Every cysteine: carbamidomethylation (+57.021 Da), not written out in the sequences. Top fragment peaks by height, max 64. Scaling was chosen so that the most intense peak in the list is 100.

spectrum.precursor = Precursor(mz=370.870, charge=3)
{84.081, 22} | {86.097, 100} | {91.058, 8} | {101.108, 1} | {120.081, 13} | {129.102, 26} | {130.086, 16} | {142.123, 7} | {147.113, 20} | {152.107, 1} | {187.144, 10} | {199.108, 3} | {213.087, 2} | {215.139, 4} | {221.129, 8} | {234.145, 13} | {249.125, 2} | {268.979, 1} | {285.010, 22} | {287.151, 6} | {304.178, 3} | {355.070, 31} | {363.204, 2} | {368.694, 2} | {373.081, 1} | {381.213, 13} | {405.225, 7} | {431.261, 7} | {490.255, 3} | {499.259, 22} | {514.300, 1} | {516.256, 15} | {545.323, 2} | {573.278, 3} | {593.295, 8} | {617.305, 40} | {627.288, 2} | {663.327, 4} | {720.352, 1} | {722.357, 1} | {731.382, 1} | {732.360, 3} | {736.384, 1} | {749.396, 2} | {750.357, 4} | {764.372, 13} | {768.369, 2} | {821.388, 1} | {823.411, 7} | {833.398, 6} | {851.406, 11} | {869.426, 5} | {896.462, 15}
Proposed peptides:
- ITFRPDFSK (0.99)
Modified residues: none; Monoisotopic mass: 1109.5869 Da; Bonds covered: 7 of 8; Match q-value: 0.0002; Protein: DNA topoisomerase 2 (SMACR_01010, A0A8S8ZW60); Location: 314-322; Order not shown by the fragments: P5-D6
Assigned peaks: K-NH3 immonium at 84.081, L/I immonium at 86.097, K immonium at 101.108, F immonium at 120.081, y1-H2O at 129.102, y1-NH3 at 130.086, y1 at 147.113, a2 at 187.144, internal PD at 213.087, b2 at 215.139, internal TF-CO at 221.129, y2 at 234.145, internal TF at 249.125, internal FR at 304.178, y3-H2O at 363.204, y3 at 381.213, internal TFR at 405.225, y8-H2O++ at 490.255, y8++ at 499.259, internal FRPD at 516.256, y5 at 593.295, y6-H2O at 731.382, y6 at 749.396, y7 at 896.462

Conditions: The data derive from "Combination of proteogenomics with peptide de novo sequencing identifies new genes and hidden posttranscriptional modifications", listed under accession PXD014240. This one is from Sordaria macrospora. Proteogenomics study refining the genome annotation of the model fungus Sordaria macrospora by combining database searches, six-frame translation and de novo peptide sequencing. Wild-type mycelium was grown in different media (BMM, CM, SWG) and for different times (2 to 7 days) to cover developmental and physiological states, including detection of A-to-I RNA editing events. Experimental condition: strain: R19027 (wild type); genotype: wild type; genome: PRJNA391581; material: mycelium; time: 7 days; medium: BMM liquid medium; method: trypsin digestion, pH 8. Digestion: trypsin.